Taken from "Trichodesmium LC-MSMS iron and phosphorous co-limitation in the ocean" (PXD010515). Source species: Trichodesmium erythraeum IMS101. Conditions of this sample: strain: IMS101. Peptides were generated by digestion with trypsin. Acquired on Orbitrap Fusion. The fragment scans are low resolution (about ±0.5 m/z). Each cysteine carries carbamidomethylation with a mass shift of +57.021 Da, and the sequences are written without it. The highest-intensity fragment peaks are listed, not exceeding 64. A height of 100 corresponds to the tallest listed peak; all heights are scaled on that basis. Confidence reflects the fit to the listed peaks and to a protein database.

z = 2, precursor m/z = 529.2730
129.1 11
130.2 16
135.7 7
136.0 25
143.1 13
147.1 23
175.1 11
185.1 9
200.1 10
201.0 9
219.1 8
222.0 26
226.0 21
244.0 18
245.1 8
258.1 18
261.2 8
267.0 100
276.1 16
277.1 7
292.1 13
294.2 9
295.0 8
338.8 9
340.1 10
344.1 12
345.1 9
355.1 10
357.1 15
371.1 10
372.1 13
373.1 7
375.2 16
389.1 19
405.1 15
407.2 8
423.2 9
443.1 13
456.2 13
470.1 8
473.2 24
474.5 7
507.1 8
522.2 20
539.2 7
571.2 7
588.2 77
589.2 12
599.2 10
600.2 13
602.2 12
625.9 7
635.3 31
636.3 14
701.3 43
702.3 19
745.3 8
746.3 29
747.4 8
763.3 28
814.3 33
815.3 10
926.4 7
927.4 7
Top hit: MYQLFVEK 0.99
Theoretical neutral mass: 1056.5314 Da
Explained intensity: 37%
Cleavages seen: 7 of 7
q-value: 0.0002
Organism: Trichodesmium erythraeum
Observed mass: 1056.531 Da
Stretches of unproven order: none
Ions assigned: y1 147.1 | y2 276.1 | y3 375.2 | y4 522.2 | y5 635.3 | y6 763.3 | y7 926.4 | b2 295.0 | b3 423.2 | y1-H2O 129.1 | y2-H2O 258.1 | y6-H2O 745.3 | y6-NH3 746.3 | b3-H2O 405.1 | a2 267.0 | imm(Y) 136.0 | y5 13C 636.3 | y6-NH3 13C 747.4